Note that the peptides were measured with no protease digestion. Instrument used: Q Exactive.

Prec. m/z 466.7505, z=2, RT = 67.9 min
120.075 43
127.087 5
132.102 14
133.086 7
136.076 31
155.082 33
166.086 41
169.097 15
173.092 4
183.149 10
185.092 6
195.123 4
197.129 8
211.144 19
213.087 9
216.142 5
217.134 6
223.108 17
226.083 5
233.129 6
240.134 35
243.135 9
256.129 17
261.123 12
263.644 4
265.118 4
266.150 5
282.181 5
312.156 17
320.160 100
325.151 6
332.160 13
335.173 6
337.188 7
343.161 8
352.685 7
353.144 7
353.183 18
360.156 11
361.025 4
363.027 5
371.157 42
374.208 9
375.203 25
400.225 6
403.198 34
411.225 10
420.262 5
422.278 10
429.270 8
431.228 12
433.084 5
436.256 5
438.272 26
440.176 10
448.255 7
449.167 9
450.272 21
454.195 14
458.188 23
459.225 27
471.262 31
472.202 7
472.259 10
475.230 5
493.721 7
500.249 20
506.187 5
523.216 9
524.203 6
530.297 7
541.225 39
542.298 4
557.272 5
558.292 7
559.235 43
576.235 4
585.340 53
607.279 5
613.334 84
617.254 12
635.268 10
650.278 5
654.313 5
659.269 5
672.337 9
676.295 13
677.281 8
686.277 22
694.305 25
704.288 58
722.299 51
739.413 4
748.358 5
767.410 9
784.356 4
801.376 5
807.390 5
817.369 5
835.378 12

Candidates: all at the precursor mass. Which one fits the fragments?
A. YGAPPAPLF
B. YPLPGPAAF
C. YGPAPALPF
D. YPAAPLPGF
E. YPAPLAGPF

Best fit: D

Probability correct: 99%
Interpreted peaks: 136.08 Imm-Y, 166.09 y1, 223.11 y2, 233.13 a2, 240.13 internal PAA, 261.12 b2, 282.18 internal APL, 320.16 y3, 332.16 b3, 337.19 internal PAAP, 375.20 a4, 403.20 b4, 450.27 internal PAAPL, 472.26 a5, 500.25 b5, 530.30 y5, 585.34 a6, 613.33 b6, 739.41 a8, 767.41 b8